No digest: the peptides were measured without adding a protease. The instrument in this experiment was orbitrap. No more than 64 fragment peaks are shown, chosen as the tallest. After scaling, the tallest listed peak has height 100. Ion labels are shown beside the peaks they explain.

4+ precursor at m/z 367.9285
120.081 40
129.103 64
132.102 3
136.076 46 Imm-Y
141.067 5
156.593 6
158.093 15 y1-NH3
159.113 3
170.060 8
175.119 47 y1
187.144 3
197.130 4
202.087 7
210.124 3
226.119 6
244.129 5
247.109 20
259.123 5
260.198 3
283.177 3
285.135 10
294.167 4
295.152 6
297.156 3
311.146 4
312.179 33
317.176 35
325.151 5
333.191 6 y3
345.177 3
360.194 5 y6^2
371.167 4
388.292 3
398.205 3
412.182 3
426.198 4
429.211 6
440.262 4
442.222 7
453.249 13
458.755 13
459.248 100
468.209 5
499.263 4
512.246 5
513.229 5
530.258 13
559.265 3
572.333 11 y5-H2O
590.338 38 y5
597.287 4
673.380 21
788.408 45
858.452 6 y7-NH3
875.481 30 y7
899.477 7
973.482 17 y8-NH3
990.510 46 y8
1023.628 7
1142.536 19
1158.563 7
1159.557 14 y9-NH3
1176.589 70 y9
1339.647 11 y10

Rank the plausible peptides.
EYWDRETRSAR, confident, 99%
Probably co-isolated: NAKDTIFHR (3+, m/z 367.87): y2 312.179, b4 429.211, y3 459.248, b5 530.258, y5 673.380, y6 788.408